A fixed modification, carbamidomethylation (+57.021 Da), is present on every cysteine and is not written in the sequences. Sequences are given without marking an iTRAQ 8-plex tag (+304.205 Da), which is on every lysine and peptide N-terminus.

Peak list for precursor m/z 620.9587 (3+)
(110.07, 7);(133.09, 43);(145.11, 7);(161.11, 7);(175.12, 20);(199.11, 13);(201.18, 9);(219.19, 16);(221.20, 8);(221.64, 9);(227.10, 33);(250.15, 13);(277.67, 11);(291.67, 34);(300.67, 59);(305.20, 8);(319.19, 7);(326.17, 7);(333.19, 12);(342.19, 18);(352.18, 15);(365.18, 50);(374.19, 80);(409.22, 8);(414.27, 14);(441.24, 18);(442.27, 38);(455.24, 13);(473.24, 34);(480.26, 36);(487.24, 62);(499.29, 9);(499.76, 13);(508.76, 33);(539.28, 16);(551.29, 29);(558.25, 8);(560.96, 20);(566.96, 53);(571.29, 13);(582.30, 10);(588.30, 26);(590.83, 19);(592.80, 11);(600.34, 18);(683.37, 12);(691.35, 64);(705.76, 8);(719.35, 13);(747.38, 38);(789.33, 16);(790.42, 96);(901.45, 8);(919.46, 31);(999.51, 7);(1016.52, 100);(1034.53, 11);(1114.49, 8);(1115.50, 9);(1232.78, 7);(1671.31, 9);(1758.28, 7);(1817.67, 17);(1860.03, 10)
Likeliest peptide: HGTM(+15.99)PEVS(+79.97)AAASFR (confidence 99%)
PTMs: oxidation on M4 and phosphorylation on S8; Chemical formula: C69[13C]7H122N22[15N]O27PS; Precursor error: -0.1 ppm; Stretches of unproven order: P5-E6, S8-A9, S12-F13
Peak annotations: 175.12: y1 | 409.22: y3 | 480.26: y4 | 551.29: y5 | 789.33: y7 | 1114.49: y10 | 442.27: b1 | 221.64: b1++ | 499.29: b2 | 250.15: b2++ | 600.34: b3 | 300.67: b3++ | 747.38: b4 | 374.19: b4++ | 487.24: b6++ | 691.35: y7-H3PO4 | 790.42: y8-H3PO4 | 919.46: y9-H3PO4 | 1016.52: y10-H3PO4 | 508.76: y10-H3PO4++ | 291.67: b3-H2O++ | 683.37: b4-CH4SO | 365.18: b4-H2O++ | 571.29: b8-H3PO4++ | 414.27: a1 | 588.30: p-H3PO4+++ | 199.11: int. PE-CO | 227.10: int. PE | 326.17: int. PEV | 110.07: H immonium | 1115.50: y10 iso1

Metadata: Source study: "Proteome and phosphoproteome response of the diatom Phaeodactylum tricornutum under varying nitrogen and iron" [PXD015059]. Species: Phaeodactylum tricornutum. Sample details: material: cells; fraction: fraction 4. Spectra from LTQ Orbitrap Velos.